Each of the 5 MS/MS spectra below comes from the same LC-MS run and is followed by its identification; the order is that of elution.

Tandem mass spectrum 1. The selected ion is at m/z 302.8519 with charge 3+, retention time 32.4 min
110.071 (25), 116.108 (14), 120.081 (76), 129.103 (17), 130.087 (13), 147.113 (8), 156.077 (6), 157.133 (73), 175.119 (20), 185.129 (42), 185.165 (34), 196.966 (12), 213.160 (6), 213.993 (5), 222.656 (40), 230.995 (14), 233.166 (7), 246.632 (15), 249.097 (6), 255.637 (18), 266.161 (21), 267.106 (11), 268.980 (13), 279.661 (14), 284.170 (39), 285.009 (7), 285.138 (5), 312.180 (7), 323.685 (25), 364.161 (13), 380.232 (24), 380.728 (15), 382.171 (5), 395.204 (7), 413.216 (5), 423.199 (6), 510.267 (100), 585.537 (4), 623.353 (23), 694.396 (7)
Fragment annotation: 510.267 y4 | 284.170 y2 | 185.165 a2 | 110.071 imm. H | 623.353 y5 | 266.161 y2-H2O | 255.637 y4^2+ | 129.103 y1-H2O | 246.632 y4-H2O^2+ | 380.728 b7^2+ | 130.087 y1-NH3 | 364.161 int. PEH | 147.113 y1 | 694.396 y6 | 395.204 y3-H2O | 312.180 y5^2+ | 213.160 b2 | 413.216 y3
Peptide call: VLALPEHK
Confidence: 99%
Other possibilities: none
Modifications: none | Elemental formula: C42H71N11O11 | Monoisotopic mass: 905.5335 Da | Precursor mass error: +0.5 ppm | Bonds covered: 6 of 7 | Precursor neutral mass: 905.534 Da

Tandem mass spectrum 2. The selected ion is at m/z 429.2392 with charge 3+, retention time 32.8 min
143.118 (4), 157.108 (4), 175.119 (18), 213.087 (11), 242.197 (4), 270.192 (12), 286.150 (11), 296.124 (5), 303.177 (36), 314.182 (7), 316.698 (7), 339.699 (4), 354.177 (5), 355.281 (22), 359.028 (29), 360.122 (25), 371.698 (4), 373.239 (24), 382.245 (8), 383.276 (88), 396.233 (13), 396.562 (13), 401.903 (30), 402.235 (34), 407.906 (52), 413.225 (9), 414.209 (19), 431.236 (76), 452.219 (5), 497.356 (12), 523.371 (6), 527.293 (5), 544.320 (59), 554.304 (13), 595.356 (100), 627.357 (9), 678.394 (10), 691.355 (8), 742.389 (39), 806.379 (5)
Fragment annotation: 595.356 b5 | 383.276 b3 | 431.236 y3 | 544.320 y4 | 407.906 p-CH4SO^3+ | 742.389 b6 | 303.177 y2 | 360.122 int. PDM(+15.99) | 355.281 a3 | 414.209 y3-NH3 | 175.119 y1 | 270.192 b2 | 213.087 int. PD | 286.150 y2-NH3 | 678.394 b6-CH4SO | 413.225 y3-H2O | 627.357 y5-CH4SO | 691.355 y5 | 527.293 y4-NH3 | 806.379 y6 | 452.219 y7^2+ | 242.197 a2 | 371.698 b6^2+ | 157.108 y1-H2O
Peptide call: RILPDM(+15.99)LQQR
Confidence: 99%
Other possibilities: none
Modifications: oxidation on M6 | Elemental formula: C54H96N18O16S | Monoisotopic mass: 1284.6972 Da | Precursor mass error: -1.1 ppm | Bonds covered: 8 of 9 | Precursor neutral mass: 1284.696 Da

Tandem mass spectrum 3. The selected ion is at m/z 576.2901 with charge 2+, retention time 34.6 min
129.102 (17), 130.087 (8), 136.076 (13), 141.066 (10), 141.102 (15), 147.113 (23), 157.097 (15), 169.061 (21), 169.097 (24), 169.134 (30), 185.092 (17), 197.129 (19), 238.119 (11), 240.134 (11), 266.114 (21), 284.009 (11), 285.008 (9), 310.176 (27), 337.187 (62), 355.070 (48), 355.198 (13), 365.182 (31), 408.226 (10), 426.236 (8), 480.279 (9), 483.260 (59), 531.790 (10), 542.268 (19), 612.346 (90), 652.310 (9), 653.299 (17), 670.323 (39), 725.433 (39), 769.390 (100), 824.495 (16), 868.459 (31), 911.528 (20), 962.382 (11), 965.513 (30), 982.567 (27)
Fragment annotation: 769.390 y6 | 483.260 y8^2+ | 670.323 y5 | 365.182 b4-H2O | 868.459 y7 | 169.134 int. PV-CO | 965.513 y8 | 310.176 y2 | 147.113 y1 | 266.114 b3-H2O | 169.061 b2-H2O | 542.268 y4 | 197.129 int. PV | 653.299 y5-NH3 | 129.102 y1-H2O | 136.076 imm. Y | 652.310 y5-H2O | 130.087 y1-NH3
Peptide call: (+42.01)-SGPVVQTMYK
Confidence: 99%
Other possibilities: none
Modifications: acetylation on the N-terminus | Elemental formula: C51H82N12O16S | Monoisotopic mass: 1150.5692 Da | Precursor mass error: -3.1 ppm | Bonds covered: 7 of 9 | Precursor neutral mass: 1150.566 Da

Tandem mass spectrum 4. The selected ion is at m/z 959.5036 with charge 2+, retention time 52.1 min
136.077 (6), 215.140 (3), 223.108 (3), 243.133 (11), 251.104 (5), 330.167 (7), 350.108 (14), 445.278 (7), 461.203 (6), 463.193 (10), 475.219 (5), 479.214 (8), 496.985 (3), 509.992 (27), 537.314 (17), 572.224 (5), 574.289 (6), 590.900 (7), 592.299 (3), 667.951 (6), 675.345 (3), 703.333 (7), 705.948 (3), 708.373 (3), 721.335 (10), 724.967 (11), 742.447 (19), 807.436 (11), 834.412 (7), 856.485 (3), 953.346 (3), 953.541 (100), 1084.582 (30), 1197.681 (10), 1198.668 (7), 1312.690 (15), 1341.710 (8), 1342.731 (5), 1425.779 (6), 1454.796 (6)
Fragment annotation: 953.541 y9 | 1084.582 y10 | 742.447 y7 | 1312.690 y12 | 243.133 b2 | 1197.681 y11 | 721.335 b6 | 479.214 int. SYLD | 330.167 b3 | 703.333 b6-H2O | 445.278 y4 | 1425.779 y13 | 136.077 imm. Y | 251.104 int. SY | 475.219 b4-H2O | 215.140 a2 | 856.485 y8 | 223.108 int. SY-CO
Peptide call: LESYLDLMPNPSLAQVK
Confidence: 99%
Other possibilities: none
Modifications: none | Elemental formula: C86H140N20O27S | Monoisotopic mass: 1916.9918 Da | Precursor mass error: +0.5 ppm | Bonds covered: 10 of 16 | Precursor neutral mass: 1916.993 Da

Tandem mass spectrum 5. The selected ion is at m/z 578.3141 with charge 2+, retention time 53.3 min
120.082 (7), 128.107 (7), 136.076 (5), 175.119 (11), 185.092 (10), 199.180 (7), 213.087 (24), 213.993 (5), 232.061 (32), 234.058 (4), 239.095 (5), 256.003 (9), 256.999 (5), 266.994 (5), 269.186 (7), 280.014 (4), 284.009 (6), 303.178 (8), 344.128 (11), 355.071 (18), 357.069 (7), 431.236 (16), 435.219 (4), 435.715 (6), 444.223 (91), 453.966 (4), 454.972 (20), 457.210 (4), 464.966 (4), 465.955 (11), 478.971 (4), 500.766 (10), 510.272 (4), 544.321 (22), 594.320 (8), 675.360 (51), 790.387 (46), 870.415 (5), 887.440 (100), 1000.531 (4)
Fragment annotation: 887.440 y7 | 444.223 y7^2+ | 675.360 y5 | 790.387 y6 | 213.087 int. PD | 544.321 y4 | 431.236 y3 | 344.128 int. PDM | 175.119 y1 | 185.092 int. PD-CO | 500.766 y8^2+ | 303.178 y2 | 128.107 a1 | 269.186 b2 | 870.415 y7-NH3 | 435.219 y7-H2O^2+ | 457.210 int. LPDM | 1000.531 y8
Peptide call: (+42.01)-ILPDMLQQR
Confidence: 99%
Other possibilities: none
Modifications: acetylation on the N-terminus | Elemental formula: C50H86N14O15S | Monoisotopic mass: 1154.6118 Da | Precursor mass error: +1.6 ppm | Bonds covered: 8 of 8 | Precursor neutral mass: 1154.614 Da

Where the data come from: The sample was prepared from Homo sapiens. The protease used was trypsin. The technique used to fragment the peptides was HCD.